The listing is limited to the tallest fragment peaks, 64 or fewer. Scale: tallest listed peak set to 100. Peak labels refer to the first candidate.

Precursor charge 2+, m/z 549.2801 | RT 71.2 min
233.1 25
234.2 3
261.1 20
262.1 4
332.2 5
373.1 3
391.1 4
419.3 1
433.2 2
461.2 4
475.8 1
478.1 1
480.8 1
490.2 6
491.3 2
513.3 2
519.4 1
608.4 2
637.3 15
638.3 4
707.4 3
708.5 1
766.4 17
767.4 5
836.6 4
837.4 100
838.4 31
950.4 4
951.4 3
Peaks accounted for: [(233.1, "a2"), (261.1, "b2"), (262.1, "y2"), (373.1, "y3-NH3"), (837.4, "y6"), (838.4, "y6 M+1"), (950.4, "y7"), (951.4, "y7 M+1")]
Potential peptides:
#1 FINFWQSR (95%)
Modifications: none | Elemental formula: C53H72N14O12 | Monoisotopic mass: 1096.5454 Da | Mass error: +0.2 ppm | Share of listed intensity explained: 69% | Cleavages seen: 3 of 7 | Protein match: Oligopeptide transport system permease protein (oppF, Q600F7) | Position in protein: 164-171 | Taxon: Mesomycoplasma hyopneumoniae | Specificity: one end was not made by the enzyme | Order taken from the database: N3-Q6, S7-R8

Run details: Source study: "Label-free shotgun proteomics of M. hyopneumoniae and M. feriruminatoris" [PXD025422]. Species in the dataset: Mesomycoplasma hyopneumoniae 232 and Mycoplasma feriruminatoris. The protein sample was treated with trypsin for digestion. Acquired on LTQ Orbitrap Velos with CID. Low-resolution MS/MS; allow 0.5 m/z on fragment masses.